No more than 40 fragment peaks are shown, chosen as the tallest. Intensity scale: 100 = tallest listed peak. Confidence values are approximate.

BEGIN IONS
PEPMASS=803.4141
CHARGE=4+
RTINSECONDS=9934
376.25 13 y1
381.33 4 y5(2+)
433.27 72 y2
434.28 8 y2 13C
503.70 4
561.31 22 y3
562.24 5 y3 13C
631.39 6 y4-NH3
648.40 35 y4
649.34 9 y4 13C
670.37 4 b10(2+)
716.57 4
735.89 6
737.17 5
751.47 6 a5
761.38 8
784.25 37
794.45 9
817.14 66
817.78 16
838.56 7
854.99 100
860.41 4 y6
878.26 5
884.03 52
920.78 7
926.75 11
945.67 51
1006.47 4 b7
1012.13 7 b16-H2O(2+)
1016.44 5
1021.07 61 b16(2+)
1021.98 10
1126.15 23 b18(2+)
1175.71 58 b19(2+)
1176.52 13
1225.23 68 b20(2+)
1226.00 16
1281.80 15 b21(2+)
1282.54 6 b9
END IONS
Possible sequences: {"[TMT6plex]-SAVEYNIFEGMEC[Carbamidomethyl]HGSPLVVISQGK[TMT6plex] via the M+1 peak": "fairly high"}
Explained intensity: 50%
Bonds covered: 11 of 24
From protein: Dihydropyrimidinase-related protein 1 (CRMP1, Q14194)
Taxon: Homo sapiens
Order not shown by the fragments: S1-I7, F8-E9, M11-S16, P17-L18

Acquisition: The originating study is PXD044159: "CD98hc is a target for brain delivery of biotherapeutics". Material from Homo sapiens was analysed. The protease here was trypsin. Instrument and fragmentation method: Orbitrap Fusion, CID. Fragments were measured at unit resolution, so match them within 0.5 m/z.